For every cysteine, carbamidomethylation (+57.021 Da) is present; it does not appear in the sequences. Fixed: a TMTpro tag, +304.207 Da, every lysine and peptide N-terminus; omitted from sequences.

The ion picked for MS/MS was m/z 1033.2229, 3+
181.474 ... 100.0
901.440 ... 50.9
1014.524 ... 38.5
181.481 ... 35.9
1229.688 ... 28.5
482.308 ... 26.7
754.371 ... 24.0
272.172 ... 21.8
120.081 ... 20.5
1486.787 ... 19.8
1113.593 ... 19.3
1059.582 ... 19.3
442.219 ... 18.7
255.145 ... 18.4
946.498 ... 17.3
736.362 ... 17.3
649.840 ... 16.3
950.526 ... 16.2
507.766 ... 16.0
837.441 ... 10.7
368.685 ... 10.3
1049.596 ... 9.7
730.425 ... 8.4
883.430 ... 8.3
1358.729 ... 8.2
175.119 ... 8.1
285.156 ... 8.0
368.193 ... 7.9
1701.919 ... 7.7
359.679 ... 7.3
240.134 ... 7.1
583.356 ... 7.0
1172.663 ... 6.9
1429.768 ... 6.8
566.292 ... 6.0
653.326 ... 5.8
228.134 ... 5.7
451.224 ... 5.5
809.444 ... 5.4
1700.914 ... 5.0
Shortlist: {"GM[Oxidation]GSTFIVQGVTLGAEGIISEFTPLPR": "high"}
Modified residues: oxidation on M2
Calculated mass: 3096.6490 Da
Error: -0.7 ppm
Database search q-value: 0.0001
Order not fixed by the main ion series: G1-G3, Q9-V11, T12-L13, S20-E21, P24-L25
Peaks accounted for:
m/z 120.081: F immonium
m/z 175.119: y1
m/z 228.134: internal VQ
m/z 255.145: y2-NH3
m/z 272.172: y2
m/z 285.156: internal VQG
m/z 482.308: y4
m/z 566.292: b3
m/z 583.356: y5
m/z 653.326: b4
m/z 730.425: y6
m/z 736.362: b5-H2O
m/z 754.371: b5
m/z 837.441: b6-CH4SO
m/z 883.430: b6-H2O
m/z 901.440: b6
m/z 946.498: y8
m/z 950.526: b7-CH4SO
m/z 1014.524: b7
m/z 1049.596: b8-CH4SO
m/z 1059.582: y9
m/z 1113.593: b8
m/z 1172.663: y10
m/z 1229.688: y11
m/z 1358.729: y12
m/z 1429.768: y13
m/z 1486.787: y14
m/z 1700.914: y16
m/z 1701.919: y16 13C

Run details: The study covers Homo sapiens and Mus musculus. Recorded for this sample: run type: fraction series; material: hippocampus; tmt channels: wild type and Crbn knockout mice (4 each); fraction: 7. Enzymatic digestion was performed using trypsin. Fragment spectra were generated by HCD and measured on Orbitrap Eclipse.